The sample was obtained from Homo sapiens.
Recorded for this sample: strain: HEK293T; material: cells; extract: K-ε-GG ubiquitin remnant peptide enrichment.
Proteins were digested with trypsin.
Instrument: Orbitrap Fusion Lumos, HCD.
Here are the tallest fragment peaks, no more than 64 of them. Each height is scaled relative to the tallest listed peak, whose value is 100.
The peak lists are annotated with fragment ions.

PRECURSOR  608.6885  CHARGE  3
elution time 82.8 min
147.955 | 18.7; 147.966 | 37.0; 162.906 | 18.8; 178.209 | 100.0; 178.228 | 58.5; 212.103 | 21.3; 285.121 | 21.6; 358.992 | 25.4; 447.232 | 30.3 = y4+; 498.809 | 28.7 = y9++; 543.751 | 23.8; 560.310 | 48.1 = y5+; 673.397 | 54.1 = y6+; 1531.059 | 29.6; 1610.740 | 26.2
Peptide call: LGK[GG]QWTPLIILANSR, probability 90%
PTMs: a diglycine remnant of ubiquitin on K3; Formula: C83H138N24O22; Calculated monoisotopic mass: 1823.0418 Da; Error: +1.1 ppm; Explained intensity: 30%; Bonds covered: 4 of 14; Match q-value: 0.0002; Organism: Homo sapiens; Neutral mass: 1823.044 Da